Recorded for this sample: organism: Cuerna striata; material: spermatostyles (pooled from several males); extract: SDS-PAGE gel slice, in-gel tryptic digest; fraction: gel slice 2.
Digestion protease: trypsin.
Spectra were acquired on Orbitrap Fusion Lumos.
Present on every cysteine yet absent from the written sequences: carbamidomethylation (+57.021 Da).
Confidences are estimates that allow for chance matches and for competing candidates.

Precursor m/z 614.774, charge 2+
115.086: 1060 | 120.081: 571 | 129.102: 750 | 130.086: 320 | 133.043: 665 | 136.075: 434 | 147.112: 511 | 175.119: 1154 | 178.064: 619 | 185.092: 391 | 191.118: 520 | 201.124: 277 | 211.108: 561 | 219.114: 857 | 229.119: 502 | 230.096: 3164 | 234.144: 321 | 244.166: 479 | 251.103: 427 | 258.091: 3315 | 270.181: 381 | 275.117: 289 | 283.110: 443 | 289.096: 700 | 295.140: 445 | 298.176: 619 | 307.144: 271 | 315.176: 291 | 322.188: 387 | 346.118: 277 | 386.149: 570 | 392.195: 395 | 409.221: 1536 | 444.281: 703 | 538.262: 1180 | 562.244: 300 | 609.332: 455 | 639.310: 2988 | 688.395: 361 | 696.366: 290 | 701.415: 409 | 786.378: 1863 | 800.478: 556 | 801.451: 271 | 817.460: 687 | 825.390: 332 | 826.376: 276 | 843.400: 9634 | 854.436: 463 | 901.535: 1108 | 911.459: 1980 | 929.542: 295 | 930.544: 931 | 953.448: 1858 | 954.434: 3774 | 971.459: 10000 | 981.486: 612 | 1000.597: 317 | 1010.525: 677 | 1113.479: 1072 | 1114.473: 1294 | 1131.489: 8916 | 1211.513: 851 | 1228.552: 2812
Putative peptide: PCQGFTESFR (99%)
Modified residues: only the fixed ones | Elemental formula: C53H77N15O17S | Share of listed intensity explained: 69% | Precursor neutral mass: 1227.533 Da
Annotated peaks:
mz,ion
120.081,immonium F
133.043,immonium C(cam)
175.119,y1
230.096,a2
258.091,b2
289.096,internal CQ
322.188,y2
346.118,internal CQG
386.149,b3
392.195,y3-NH3
409.221,y3
538.262,y4
639.310,y5
786.378,y6
825.390,y7-H2O
826.376,y7-NH3
843.400,y7
953.448,y8-H2O
954.434,y8-NH3
971.459,y8
1113.479,y9-H2O
1114.473,y9-NH3
1131.489,y9